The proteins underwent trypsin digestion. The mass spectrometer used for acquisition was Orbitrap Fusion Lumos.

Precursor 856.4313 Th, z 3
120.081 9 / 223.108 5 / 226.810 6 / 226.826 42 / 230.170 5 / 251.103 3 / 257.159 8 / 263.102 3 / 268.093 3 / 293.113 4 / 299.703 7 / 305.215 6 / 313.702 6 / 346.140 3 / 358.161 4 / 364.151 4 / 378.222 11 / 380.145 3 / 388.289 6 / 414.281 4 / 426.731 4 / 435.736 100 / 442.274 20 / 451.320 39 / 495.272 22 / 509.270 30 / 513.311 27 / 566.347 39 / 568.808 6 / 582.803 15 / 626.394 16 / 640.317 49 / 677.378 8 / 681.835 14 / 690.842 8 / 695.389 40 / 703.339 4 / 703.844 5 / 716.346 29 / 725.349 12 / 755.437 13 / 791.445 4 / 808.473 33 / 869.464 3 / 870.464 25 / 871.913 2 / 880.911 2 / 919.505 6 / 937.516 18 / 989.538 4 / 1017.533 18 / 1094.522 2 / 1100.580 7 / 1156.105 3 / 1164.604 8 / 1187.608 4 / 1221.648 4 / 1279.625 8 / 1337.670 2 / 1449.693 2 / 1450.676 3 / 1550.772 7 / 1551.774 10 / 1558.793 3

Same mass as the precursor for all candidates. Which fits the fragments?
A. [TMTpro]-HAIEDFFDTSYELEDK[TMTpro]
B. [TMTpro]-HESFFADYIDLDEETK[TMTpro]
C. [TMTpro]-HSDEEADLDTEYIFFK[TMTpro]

Answer A: [TMTpro]-HAIEDFFDTSYELEDK[TMTpro].

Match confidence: 99%
Matched peaks:
451.320: y1
566.347: y2
695.389: y3
808.473: y4
937.516: y5
1100.580: y6
1187.608: y7
442.274: b1
513.311: b2
257.159: b2(2+)
626.394: b3
313.702: b3(2+)
755.437: b4
378.222: b4(2+)
870.464: b5
435.736: b5(2+)
1017.533: b6
509.270: b6(2+)
1164.604: b7
582.803: b7(2+)
1279.625: b8
640.317: b8(2+)
690.842: b9(2+)
677.378: y3-H2O
791.445: y4-NH3
919.505: y5-H2O
426.731: b5-H2O(2+)
681.835: b9-H2O(2+)
1449.693: b10-H2O
725.349: b10-H2O(2+)
414.281: a1
989.538: a6
223.108: int. SY-CO
251.103: int. SY
263.102: int. DF
293.113: int. YE
346.140: int. FDT-H2O
358.161: int. IED
364.151: int. FDT
380.145: int. SYE
120.081: immonium F
305.215: whole tag